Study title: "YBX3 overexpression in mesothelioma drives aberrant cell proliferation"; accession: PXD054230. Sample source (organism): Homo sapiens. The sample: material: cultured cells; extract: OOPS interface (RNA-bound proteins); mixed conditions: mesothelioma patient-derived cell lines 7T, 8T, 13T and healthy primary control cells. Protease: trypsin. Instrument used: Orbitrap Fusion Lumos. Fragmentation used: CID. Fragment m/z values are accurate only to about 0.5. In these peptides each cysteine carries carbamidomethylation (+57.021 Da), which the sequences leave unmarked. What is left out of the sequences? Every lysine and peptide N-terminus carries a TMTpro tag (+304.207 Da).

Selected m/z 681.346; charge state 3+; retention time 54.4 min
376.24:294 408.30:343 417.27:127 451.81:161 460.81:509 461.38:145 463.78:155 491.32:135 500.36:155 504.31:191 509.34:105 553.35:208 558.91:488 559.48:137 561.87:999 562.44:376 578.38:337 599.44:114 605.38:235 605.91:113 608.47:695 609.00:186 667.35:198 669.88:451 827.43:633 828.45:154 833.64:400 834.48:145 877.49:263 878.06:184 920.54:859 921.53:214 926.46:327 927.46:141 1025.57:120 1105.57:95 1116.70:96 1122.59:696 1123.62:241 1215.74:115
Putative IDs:
1) SVSPSASPVVCYQSNR, 0.99
Modified residues: only the fixed ones | Calculated mass: 2041.0223 Da | Explained intensity: 79% | Cleavages seen: 11 of 15 | Residues whose order the peaks leave open: S1-V2, P4-A6, N15-R16
Interpreted peaks:
* 561.87 = y9++
* 920.54 = b7
* 1122.59 = y9
* 608.47 = b10++
* 827.43 = y6
* 460.81 = b7++
* 558.91 = b9++
* 833.64 = b6 or b13++
* 578.38 = b3
* 926.46 = y7
* 376.24 = y3
* 877.49 = b14++
* 1123.62 = y9 M+1
* 605.38 = y10++
* 921.53 = b7 M+1
* 667.35 = y5
* 504.31 = y4
* 463.78 = y7++
* 500.36 = b8-H2O++
* 828.45 = y6 M+1
* 927.46 = y7 M+1
* 491.32 = b2
* 417.27 = b6++
* 1025.57 = y8
* 1215.74 = b10
* 599.44 = b10-H2O++
* 509.34 = b8++
* 1116.70 = b9
* 1105.57 = y9-NH3